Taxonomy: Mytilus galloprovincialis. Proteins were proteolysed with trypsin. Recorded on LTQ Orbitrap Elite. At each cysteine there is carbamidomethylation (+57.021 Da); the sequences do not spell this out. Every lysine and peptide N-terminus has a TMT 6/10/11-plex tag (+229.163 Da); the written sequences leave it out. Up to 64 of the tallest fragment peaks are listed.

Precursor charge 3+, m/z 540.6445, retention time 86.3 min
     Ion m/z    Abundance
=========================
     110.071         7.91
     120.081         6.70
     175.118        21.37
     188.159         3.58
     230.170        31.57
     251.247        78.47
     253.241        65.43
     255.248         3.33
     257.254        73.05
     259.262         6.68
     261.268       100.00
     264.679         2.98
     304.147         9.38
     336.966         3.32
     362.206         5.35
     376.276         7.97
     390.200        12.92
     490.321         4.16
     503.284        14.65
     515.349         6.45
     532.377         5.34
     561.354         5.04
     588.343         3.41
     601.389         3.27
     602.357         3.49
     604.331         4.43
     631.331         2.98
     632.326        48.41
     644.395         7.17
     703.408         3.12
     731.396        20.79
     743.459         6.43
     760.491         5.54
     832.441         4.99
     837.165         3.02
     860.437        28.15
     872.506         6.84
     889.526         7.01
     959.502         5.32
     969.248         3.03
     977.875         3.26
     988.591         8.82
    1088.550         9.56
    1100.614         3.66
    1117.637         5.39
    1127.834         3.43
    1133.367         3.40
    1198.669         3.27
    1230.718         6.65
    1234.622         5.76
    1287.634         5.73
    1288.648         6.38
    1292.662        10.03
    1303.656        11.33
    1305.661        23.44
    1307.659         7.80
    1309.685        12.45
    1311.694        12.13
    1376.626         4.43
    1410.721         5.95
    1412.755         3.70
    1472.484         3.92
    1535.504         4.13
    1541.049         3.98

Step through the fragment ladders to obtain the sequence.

Neutral mass 1618.912 Da (precursor m/z 540.6445, 3+).

y ladder, starting at 19.018 for water plus a proton, read from the C-terminus:
y1 175.118: +156.100 = R
y2 532.377: +357.259 = K(+229.16)
y4 760.491: +228.114 = a gap consistent with D + L/I, or E + V
y5 889.526: +129.035 = E
y6 988.591: +99.065 = V
y7 1117.637: +129.046 = E
y8 1230.718: +113.081 = L/I
Going from the last y ion to the whole peptide (MH+): 389.20 = C(+57.02) with the terminal +229.16

b fragments, read from the N-terminus, starting with one proton (1.007):
b1 390.200: +389.193 = C(+57.02) with the terminal +229.16
b2 503.284: +113.084 = L/I
b3 632.326: +129.042 = E
b4 731.396: +99.070 = V
b5 860.437: +129.041 = E
b6 959.502: +99.065 = V
b7 1088.550: +129.048 = E
(MH+ - H2O) less the final b ion: 513.36 = a gap consistent with K(+229.16) + R

matched_peptide = CLEVEVEKR; calculated_mass = 1618.912 Da. These steps cannot tell L from I.

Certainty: secure, 99%
Interpreted peaks: 175.12 (y1), 230.17 (intact tag), 362.21 (a1), 390.20 (b1), 503.28 (b2), 515.35 (y2-NH3), 532.38 (y2), 604.33 (a3), 632.33 (b3), 644.40 (y3-NH3), 731.40 (b4), 743.46 (y4-NH3), 760.49 (y4), 832.44 (a5), 860.44 (b5), 872.51 (y5-NH3), 889.53 (y5), 959.50 (b6), 988.59 (y6), 1088.55 (b7), 1100.61 (y7-NH3), 1117.64 (y7), 1230.72 (y8)